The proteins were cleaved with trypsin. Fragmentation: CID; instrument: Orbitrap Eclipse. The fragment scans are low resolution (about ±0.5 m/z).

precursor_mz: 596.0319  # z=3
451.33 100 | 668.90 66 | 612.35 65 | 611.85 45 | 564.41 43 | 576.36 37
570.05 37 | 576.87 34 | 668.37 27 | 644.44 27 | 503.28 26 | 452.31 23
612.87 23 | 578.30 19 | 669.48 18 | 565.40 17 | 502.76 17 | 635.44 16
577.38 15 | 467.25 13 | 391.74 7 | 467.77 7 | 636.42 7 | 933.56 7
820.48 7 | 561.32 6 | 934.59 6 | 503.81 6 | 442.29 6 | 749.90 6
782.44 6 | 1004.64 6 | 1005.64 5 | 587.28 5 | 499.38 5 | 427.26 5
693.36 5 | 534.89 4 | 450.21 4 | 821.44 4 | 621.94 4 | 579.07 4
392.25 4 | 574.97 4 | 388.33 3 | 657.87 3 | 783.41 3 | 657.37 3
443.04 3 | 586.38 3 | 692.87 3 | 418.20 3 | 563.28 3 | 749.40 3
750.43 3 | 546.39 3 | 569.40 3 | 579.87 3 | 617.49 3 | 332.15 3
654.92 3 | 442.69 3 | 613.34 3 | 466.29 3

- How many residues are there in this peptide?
  It contains 11 residues.

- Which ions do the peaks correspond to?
  451.33 (y1 +K[+304.2071]), 564.41 (y2 +I), 635.44 (y3 +A), 782.44 (y4 +M[+15.9949]), 427.26 (y5²⁺ +A), 820.48 (b5), 933.56 (b6 +L), 467.25 (b6²⁺), 1004.64 (b7 +A), 503.28 (b7²⁺), 611.85 (b9²⁺ +M[+15.9949]A), 668.37 (b10²⁺ +I), 546.39 (y2-H2O), 576.36 (b8²⁺ or y8²⁺), 452.31 (y1+i), 565.40 (y2+i), 783.41 (y4+i), 821.44 (b5+i)

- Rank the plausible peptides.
  [+304.2071]-ISMALLAM[+15.9949]AIK[+304.2071]
Conf.: 99%

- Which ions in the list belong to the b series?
  b5, b6, b7, b9 and b10.

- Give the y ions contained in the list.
  y1, y2, y3, y4 and y5.

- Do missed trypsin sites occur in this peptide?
  None.

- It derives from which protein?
  Aspartokinase (J4032_01685, A0ABY3WKL6), residues 76 to 86 (other genes whose proteins hold it: 1).